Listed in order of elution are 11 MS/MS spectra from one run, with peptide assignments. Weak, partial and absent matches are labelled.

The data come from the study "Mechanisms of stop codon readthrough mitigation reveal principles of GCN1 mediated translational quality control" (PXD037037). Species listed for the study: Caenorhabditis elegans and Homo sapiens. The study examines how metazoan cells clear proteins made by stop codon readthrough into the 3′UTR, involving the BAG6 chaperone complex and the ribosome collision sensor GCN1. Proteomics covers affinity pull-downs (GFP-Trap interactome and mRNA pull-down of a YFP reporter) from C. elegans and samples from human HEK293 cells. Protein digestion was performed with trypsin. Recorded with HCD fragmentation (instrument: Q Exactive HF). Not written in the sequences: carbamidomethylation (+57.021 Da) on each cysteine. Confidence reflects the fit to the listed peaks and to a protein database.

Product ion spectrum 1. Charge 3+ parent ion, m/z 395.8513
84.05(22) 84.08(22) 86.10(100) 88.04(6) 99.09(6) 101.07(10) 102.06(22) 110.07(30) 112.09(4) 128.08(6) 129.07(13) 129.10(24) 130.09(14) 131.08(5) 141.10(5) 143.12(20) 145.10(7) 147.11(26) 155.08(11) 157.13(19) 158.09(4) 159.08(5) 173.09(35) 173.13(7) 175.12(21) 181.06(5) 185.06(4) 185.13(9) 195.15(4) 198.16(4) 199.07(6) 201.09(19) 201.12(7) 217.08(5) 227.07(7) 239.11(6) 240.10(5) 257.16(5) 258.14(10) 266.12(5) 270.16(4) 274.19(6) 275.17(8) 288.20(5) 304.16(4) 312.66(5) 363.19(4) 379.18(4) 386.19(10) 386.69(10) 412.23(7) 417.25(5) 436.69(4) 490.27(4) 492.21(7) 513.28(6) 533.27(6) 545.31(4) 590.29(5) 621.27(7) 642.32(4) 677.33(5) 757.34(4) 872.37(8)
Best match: LAEDDETHQK, probability 99%
Monoisotopic mass: 1184.5309 Da
Matched intensity: 55%
Cleavages seen: 8 of 9
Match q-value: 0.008
Observed mass: 1184.532 Da
Ions assigned:
84.05(22)[imm E-H2O] 84.08(22)[imm K-NH3] 86.10(100)[imm L/I] 88.04(6)[imm D] 99.09(6)[?] 101.07(10)[imm Q] 102.06(22)[imm E] 110.07(30)[imm H] 112.09(4)[?] 128.08(6)[?] 129.07(13)[?] 129.10(24)[y1-H2O] 130.09(14)[y1-NH3] 131.08(5)[?] 141.10(5)[?] 143.12(20)[?] 145.10(7)[?] 147.11(26)[y1] 155.08(11)[?] 157.13(19)[a2] 158.09(4)[?] 159.08(5)[?] 173.09(35)[?] 173.13(7)[?] 175.12(21)[?] 181.06(5)[?] 185.06(4)[?] 185.13(9)[b2] 195.15(4)[?] 198.16(4)[?] 199.07(6)[?] 201.09(19)[?] 201.12(7)[?] 217.08(5)[?] 227.07(7)[?] 239.11(6)[?] 240.10(5)[?] 257.16(5)[?] 258.14(10)[y2-NH3] 266.12(5)[?] 270.16(4)[?] 274.19(6)[?] 275.17(8)[y2] 288.20(5)[?] 304.16(4)[?] 312.66(5)[y5-H2O++] 363.19(4)[?] 379.18(4)[y6++] 386.19(10)[?] 386.69(10)[?] 412.23(7)[y3] 417.25(5)[?] 436.69(4)[y7++] 490.27(4)[?] 492.21(7)[y8-H2O++] 513.28(6)[y4] 533.27(6)[?] 545.31(4)[?] 590.29(5)[?] 621.27(7)[?] 642.32(4)[y5] 677.33(5)[?] 757.34(4)[y6] 872.37(8)[y7]

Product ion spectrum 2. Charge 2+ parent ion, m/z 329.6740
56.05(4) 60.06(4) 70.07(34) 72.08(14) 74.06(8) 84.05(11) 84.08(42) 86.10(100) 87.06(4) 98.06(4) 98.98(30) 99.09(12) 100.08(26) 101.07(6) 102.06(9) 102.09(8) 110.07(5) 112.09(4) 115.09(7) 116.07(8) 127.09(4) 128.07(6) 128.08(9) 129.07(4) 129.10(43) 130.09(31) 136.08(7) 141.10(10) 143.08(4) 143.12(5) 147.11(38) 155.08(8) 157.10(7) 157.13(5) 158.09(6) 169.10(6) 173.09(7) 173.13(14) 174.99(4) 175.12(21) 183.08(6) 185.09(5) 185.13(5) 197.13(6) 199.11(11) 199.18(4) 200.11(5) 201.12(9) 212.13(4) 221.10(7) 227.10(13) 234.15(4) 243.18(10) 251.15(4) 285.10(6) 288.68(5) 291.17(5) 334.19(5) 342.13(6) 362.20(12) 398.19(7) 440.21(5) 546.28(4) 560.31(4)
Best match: unassigned
Observed mass: 657.333 Da

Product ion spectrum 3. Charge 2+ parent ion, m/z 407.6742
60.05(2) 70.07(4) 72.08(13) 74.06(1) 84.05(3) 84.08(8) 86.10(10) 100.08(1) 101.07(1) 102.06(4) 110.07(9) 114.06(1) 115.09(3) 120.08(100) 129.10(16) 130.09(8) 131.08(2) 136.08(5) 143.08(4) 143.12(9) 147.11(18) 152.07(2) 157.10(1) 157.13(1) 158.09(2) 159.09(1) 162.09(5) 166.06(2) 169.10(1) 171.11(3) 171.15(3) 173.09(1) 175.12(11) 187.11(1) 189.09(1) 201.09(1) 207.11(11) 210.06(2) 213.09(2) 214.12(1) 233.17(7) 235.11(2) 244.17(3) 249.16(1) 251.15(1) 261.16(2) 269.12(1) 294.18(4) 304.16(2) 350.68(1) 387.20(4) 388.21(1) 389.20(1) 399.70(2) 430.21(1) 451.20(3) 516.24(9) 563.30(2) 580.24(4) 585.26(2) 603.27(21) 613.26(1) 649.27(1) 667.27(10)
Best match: no peptide assigned
Observed mass: 813.334 Da

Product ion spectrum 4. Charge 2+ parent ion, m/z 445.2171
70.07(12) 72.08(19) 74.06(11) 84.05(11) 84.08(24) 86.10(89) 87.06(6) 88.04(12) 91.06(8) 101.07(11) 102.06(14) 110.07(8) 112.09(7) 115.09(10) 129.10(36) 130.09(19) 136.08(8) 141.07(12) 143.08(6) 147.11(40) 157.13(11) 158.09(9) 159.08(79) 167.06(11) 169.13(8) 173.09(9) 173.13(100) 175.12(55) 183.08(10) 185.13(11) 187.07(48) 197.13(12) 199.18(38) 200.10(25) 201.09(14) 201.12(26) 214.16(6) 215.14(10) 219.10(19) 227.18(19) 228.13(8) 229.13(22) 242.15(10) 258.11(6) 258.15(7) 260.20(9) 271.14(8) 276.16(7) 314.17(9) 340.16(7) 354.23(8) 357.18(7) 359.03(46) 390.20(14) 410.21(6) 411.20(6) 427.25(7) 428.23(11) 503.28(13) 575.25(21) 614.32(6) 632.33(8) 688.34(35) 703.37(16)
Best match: DAAELNEK, probability 95%
Monoisotopic mass: 888.4189 Da
Matched intensity: 39%
Cleavages seen: 6 of 7
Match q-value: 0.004
Observed mass: 888.420 Da
Ions assigned:
70.07(12)[?] 72.08(19)[?] 74.06(11)[?] 84.05(11)[imm E-H2O] 84.08(24)[imm K-NH3] 86.10(89)[imm L/I] 87.06(6)[imm N] 88.04(12)[a1] 91.06(8)[?] 101.07(11)[?] 102.06(14)[imm E] 110.07(8)[?] 112.09(7)[?] 115.09(10)[?] 129.10(36)[y1-H2O] 130.09(19)[y1-NH3] 136.08(8)[?] 141.07(12)[?] 143.08(6)[?] 147.11(40)[y1] 157.13(11)[?] 158.09(9)[?] 159.08(79)[a2] 167.06(11)[?] 169.13(8)[?] 173.09(9)[?] 173.13(100)[?] 175.12(55)[?] 183.08(10)[?] 185.13(11)[?] 187.07(48)[b2] 197.13(12)[?] 199.18(38)[?] 200.10(25)[?] 201.09(14)[?] 201.12(26)[?] 214.16(6)[?] 215.14(10)[?] 219.10(19)[?] 227.18(19)[?] 228.13(8)[?] 229.13(22)[?] 242.15(10)[?] 258.11(6)[b3] 258.15(7)[y2-H2O] 260.20(9)[?] 271.14(8)[?] 276.16(7)[y2] 314.17(9)[int(AEL)] 340.16(7)[?] 354.23(8)[?] 357.18(7)[?] 359.03(46)[?] 390.20(14)[y3] 410.21(6)[?] 411.20(6)[?] 427.25(7)[?] 428.23(11)[?] 503.28(13)[y4] 575.25(21)[?] 614.32(6)[y5-H2O] 632.33(8)[y5] 688.34(35)[?] 703.37(16)[y6]

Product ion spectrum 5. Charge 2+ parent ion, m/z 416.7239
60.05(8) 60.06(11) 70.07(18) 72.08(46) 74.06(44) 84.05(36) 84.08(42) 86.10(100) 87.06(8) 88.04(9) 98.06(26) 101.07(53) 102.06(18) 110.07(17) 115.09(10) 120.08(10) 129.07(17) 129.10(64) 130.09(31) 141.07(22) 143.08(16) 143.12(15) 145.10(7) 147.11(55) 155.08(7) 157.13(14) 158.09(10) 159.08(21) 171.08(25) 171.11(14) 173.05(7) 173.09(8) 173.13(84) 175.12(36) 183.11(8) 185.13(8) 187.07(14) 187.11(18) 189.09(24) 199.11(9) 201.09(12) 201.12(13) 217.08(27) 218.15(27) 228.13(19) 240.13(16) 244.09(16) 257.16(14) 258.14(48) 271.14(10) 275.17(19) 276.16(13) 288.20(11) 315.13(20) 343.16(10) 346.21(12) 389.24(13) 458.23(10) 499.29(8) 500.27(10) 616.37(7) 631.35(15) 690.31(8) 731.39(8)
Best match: TDVQIEK, probability 85%
Monoisotopic mass: 831.4338 Da
Matched intensity: 49%
Cleavages seen: 5 of 6
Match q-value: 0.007
Observed mass: 831.433 Da
Ions assigned:
60.05(8)[?] 60.06(11)[?] 70.07(18)[?] 72.08(46)[imm V] 74.06(44)[a1] 84.05(36)[imm E-H2O] 84.08(42)[imm K-NH3] 86.10(100)[imm L/I] 87.06(8)[?] 88.04(9)[imm D] 98.06(26)[?] 101.07(53)[imm Q] 102.06(18)[imm E] 110.07(17)[?] 115.09(10)[?] 120.08(10)[?] 129.07(17)[?] 129.10(64)[y1-H2O] 130.09(31)[y1-NH3] 141.07(22)[?] 143.08(16)[?] 143.12(15)[?] 145.10(7)[?] 147.11(55)[y1] 155.08(7)[?] 157.13(14)[?] 158.09(10)[?] 159.08(21)[?] 171.08(25)[?] 171.11(14)[?] 173.05(7)[?] 173.09(8)[?] 173.13(84)[?] 175.12(36)[?] 183.11(8)[?] 185.13(8)[?] 187.07(14)[?] 187.11(18)[?] 189.09(24)[a2] 199.11(9)[?] 201.09(12)[?] 201.12(13)[?] 217.08(27)[b2] 218.15(27)[?] 228.13(19)[?] 240.13(16)[?] 244.09(16)[?] 257.16(14)[?] 258.14(48)[y2-H2O] 271.14(10)[?] 275.17(19)[?] 276.16(13)[y2] 288.20(11)[?] 315.13(20)[?] 343.16(10)[int(DVQ)] 346.21(12)[?] 389.24(13)[y3] 458.23(10)[?] 499.29(8)[y4-H2O] 500.27(10)[y4-NH3] 616.37(7)[y5] 631.35(15)[?] 690.31(8)[?] 731.39(8)[y6]

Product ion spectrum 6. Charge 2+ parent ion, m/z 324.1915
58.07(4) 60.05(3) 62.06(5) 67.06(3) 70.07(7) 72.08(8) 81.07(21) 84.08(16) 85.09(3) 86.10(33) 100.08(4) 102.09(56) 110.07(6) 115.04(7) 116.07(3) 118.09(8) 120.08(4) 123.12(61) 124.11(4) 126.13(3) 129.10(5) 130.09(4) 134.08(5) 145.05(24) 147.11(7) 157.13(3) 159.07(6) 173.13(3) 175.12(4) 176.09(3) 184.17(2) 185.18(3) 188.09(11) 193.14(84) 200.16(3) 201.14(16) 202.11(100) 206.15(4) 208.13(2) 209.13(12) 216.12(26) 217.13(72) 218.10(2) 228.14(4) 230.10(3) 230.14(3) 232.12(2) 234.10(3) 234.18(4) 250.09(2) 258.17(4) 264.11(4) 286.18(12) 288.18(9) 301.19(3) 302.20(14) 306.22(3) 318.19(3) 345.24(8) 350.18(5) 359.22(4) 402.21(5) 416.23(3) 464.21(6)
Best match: unassigned
Observed mass: 646.368 Da

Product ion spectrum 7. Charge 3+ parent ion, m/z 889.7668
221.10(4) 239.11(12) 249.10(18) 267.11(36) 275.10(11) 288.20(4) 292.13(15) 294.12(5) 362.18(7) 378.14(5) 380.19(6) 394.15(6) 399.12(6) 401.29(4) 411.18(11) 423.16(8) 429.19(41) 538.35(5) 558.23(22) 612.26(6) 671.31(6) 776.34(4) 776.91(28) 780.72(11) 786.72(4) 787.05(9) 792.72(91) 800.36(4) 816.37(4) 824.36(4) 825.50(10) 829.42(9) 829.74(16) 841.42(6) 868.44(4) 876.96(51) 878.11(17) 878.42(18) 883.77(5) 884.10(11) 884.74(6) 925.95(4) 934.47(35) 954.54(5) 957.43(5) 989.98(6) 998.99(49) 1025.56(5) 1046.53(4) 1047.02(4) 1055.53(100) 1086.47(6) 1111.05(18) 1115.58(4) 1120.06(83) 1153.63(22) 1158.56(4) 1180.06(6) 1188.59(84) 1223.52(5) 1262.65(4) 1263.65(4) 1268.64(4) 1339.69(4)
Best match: YQHELEDAEGRADQAESSLHLIR, probability 99%
Monoisotopic mass: 2666.2685 Da
Matched intensity: 83%
Cleavages seen: 17 of 22
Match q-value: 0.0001
Observed mass: 2666.279 Da
Ions assigned:
221.10(4)[?] 239.11(12)[int(HE-CO)] 249.10(18)[int(HE-H2O)] 267.11(36)[int(HE)] 275.10(11)[b2-NH3] 288.20(4)[y2] 292.13(15)[b2] 294.12(5)[?] 362.18(7)[int(HEL-H2O)] 378.14(5)[?] 380.19(6)[int(HEL)] 394.15(6)[?] 399.12(6)[?] 401.29(4)[y3] 411.18(11)[b3-H2O] 423.16(8)[?] 429.19(41)[b3] 538.35(5)[y4] 558.23(22)[b4] 612.26(6)[?] 671.31(6)[b5] 776.34(4)[?] 776.91(28)[y14++] 780.72(11)[?] 786.72(4)[?] 787.05(9)[?] 792.72(91)[y21+++] 800.36(4)[b6] 816.37(4)[?] 824.36(4)[?] 825.50(10)[y7] 829.42(9)[?] 829.74(16)[?] 841.42(6)[y15++] 868.44(4)[y16-NH3++] 876.96(51)[y16++] 878.11(17)[?] 878.42(18)[?] 883.77(5)[precursor-H2O+++] 884.10(11)[precursor-NH3+++] 884.74(6)[?] 925.95(4)[y17-NH3++] 934.47(35)[y17++] 954.54(5)[y8] 957.43(5)[?] 989.98(6)[y18-H2O++] 998.99(49)[y18++] 1025.56(5)[y9] 1046.53(4)[y19-H2O++] 1047.02(4)[y19-NH3++] 1055.53(100)[y19++] 1086.47(6)[?] 1111.05(18)[y20-H2O++] 1115.58(4)[?] 1120.06(83)[y20++] 1153.63(22)[y10] 1158.56(4)[?] 1180.06(6)[y21-NH3++] 1188.59(84)[y21++] 1223.52(5)[?] 1262.65(4)[?] 1263.65(4)[?] 1268.64(4)[y11] 1339.69(4)[y12]

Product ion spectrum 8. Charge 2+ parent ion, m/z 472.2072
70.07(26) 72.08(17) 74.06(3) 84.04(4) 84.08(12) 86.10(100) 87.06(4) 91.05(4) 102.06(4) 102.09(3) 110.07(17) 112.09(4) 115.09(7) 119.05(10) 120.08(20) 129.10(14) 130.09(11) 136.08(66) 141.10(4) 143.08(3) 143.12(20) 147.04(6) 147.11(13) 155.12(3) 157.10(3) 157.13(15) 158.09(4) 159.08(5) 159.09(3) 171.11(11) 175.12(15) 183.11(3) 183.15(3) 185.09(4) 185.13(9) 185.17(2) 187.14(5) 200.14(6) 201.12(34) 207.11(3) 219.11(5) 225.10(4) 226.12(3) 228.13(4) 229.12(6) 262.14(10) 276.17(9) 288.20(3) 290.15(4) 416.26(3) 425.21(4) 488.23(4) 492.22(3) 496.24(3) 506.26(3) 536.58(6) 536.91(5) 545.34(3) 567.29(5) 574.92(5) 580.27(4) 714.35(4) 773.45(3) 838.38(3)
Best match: no confident match
Observed mass: 942.400 Da

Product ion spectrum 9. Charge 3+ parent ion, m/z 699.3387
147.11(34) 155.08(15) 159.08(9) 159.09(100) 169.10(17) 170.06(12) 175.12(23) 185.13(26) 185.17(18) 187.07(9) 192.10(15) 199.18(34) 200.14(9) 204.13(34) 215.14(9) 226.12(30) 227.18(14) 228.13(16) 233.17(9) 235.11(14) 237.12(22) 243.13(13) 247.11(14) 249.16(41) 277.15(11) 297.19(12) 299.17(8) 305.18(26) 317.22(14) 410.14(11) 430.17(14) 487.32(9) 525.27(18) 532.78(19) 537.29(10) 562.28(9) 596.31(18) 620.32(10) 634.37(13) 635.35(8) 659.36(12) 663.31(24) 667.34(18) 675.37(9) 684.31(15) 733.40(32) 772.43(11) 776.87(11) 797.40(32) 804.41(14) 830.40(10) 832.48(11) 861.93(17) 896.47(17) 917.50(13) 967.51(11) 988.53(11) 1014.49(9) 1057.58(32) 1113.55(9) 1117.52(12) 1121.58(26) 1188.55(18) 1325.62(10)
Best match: no peptide assigned
Observed mass: 2094.994 Da

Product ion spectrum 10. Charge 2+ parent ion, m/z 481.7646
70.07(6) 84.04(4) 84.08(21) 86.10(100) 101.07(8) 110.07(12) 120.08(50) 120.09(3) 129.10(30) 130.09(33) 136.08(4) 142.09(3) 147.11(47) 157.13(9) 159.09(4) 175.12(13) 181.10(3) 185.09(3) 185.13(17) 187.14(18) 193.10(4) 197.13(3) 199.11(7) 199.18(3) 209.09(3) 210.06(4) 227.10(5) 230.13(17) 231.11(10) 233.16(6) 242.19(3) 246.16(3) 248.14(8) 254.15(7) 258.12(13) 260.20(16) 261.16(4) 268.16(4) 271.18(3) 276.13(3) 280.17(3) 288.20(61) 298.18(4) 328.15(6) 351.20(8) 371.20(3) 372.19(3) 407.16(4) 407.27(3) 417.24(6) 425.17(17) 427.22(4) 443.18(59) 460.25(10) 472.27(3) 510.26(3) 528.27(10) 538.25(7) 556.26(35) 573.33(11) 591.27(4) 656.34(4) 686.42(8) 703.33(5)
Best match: ETDPLFLK, probability 45%
Observed mass: 961.515 Da
Ions assigned:
70.07(6)[imm P] 84.04(4)[imm E-H2O] 84.08(21)[imm K-NH3] 86.10(100)[imm L/I] 101.07(8)[?] 110.07(12)[?] 120.08(50)[imm F] 120.09(3)[?] 129.10(30)[y1-H2O] 130.09(33)[y1-NH3] 136.08(4)[?] 142.09(3)[?] 147.11(47)[y1] 157.13(9)[?] 159.09(4)[?] 175.12(13)[?] 181.10(3)[?] 185.09(3)[?] 185.13(17)[?] 187.14(18)[?] 193.10(4)[?] 197.13(3)[?] 199.11(7)[?] 199.18(3)[?] 209.09(3)[?] 210.06(4)[?] 227.10(5)[?] 230.13(17)[?] 231.11(10)[?] 233.16(6)[int(LF-CO)] 242.19(3)[y2-H2O] 246.16(3)[?] 248.14(8)[?] 254.15(7)[?] 258.12(13)[?] 260.20(16)[y2] 261.16(4)[int(LF)] 268.16(4)[?] 271.18(3)[?] 276.13(3)[?] 280.17(3)[?] 288.20(61)[?] 298.18(4)[?] 328.15(6)[?] 351.20(8)[?] 371.20(3)[?] 372.19(3)[?] 407.16(4)[?] 407.27(3)[y3] 417.24(6)[y7++] 425.17(17)[b4-H2O] 427.22(4)[int(TDPL)] 443.18(59)[b4] 460.25(10)[?] 472.27(3)[?] 510.26(3)[?] 528.27(10)[a5] 538.25(7)[b5-H2O] 556.26(35)[b5] 573.33(11)[?] 591.27(4)[?] 656.34(4)[?] 686.42(8)[?] 703.33(5)[b6]

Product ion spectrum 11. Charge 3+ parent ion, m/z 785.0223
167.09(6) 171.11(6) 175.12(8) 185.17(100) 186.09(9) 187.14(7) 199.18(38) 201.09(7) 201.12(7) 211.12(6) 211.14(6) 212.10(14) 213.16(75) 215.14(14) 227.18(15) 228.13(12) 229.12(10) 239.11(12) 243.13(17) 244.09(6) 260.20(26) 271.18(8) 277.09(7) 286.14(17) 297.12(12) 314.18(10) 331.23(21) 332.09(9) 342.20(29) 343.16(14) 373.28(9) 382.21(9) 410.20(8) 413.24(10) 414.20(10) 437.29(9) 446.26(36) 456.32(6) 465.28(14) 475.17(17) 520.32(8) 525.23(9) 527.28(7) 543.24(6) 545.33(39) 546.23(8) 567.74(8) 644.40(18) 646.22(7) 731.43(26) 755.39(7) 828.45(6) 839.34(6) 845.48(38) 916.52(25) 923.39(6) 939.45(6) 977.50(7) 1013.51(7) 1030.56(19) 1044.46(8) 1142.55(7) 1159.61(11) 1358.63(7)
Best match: unknown
Observed mass: 2352.045 Da